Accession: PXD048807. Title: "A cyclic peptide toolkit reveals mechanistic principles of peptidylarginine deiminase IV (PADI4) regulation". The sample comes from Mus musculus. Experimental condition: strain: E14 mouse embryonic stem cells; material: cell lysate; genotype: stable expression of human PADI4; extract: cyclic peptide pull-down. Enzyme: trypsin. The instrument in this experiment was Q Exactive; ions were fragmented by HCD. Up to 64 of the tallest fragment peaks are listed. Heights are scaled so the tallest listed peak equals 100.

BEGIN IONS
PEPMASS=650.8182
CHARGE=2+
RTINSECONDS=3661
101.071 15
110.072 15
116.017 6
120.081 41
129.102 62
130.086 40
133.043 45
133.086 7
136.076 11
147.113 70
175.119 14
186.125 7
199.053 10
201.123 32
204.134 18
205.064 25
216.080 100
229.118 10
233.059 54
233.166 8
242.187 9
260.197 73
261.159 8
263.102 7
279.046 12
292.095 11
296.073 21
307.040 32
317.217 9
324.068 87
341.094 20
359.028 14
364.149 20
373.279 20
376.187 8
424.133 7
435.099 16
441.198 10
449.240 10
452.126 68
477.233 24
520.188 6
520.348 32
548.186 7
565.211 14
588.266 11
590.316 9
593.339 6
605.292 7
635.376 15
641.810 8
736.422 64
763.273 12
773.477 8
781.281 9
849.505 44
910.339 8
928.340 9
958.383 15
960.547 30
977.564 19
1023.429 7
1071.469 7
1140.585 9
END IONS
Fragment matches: {"y1+": 147.113, "y2+": 260.197, "y3+": 373.279, "y4+": 520.348, "y5+": 635.376, "y6+": 736.422, "y7+": 849.505, "y8+": 977.564, "y9+": 1140.585, "b2+": 324.068, "b3+": 452.126, "b4+": 565.211, "b6+": 781.281, "y1-H2O+": 129.102, "y1-NH3+": 130.086, "y2-H2O+": 242.187, "y8-NH3+": 960.547, "b3-NH3+": 435.099, "b4-NH3+": 548.186, "b6-H2O+": 763.273, "b7-H2O+": 910.339, "b8-H2O+": 1023.429, "a1+": 133.043, "a2+": 296.073, "a3+": 424.133, "prec-H2O++": 641.810, "int. FI-CO": 233.166, "int. FI": 261.159, "int. DF": 263.102, "int. M[+31.9898]Q": 292.095, "int. TDF": 364.149, "int. DFI": 376.187, "int. LTDF": 477.233, "Imm-Q": 101.071, "Imm-F": 120.081}
Likeliest peptide: C[+57.0215]M[+31.9898]QLTDFILK (confidence 0.90)
Formula: C56H93N13O18S2 | Precursor mass error: +1.2 ppm | Precursor neutral mass: 1299.622 Da